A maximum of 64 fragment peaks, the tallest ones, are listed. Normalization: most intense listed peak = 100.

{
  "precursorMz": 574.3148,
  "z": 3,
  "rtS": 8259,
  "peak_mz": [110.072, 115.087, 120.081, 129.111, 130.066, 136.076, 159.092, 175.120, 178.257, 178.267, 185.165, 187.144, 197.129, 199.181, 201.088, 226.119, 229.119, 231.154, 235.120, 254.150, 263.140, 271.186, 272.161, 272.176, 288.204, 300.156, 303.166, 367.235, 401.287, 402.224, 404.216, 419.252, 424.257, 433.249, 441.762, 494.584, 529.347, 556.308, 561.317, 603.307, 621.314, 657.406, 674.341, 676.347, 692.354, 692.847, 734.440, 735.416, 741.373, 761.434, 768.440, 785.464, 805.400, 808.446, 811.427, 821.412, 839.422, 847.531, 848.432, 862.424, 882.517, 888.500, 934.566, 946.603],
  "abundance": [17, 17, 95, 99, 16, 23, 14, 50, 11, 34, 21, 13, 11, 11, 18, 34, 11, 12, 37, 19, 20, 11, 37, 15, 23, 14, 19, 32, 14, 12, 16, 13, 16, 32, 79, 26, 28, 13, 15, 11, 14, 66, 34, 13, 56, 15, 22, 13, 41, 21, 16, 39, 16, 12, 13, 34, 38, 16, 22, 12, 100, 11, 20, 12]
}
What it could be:
- HPWSIAFPQQQLLR - 0.99
Chemical formula: C81H121N23O19 | Theoretical neutral mass: 1719.9209 Da | Explained intensity: 54% | Cleavages seen: 10 of 13 | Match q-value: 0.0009 | Observed mass: 1719.923 Da
Peak assignments: y1 (175.12), y2 (288.20), y3 (401.29), y4 (529.35), y5 (657.41), y6 (785.46), y7 (882.52), y7++ (441.76), b2 (235.12), b5 (621.31), b6 (692.35), b7 (839.42), y6-NH3 (768.44), y7-NH3++ (433.25), b5-H2O (603.31), b6-H2O (674.34), b7-H2O (821.41), a7 (811.43), PQ internal (226.12), SIA-H2O internal (254.15), SIA internal (272.16), H immonium (110.07), F immonium (120.08), W immonium (159.09)

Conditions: The origin of the sample is Rhizobium etli CFN 42. Conditions of this sample: strain: CFN42; material: free-living cells; setting: free-living culture; time: 6 h growth; medium: minimal medium with ammonium chloride and succinate. The digest was prepared with trypsin. Recorded with HCD fragmentation (instrument: LTQ).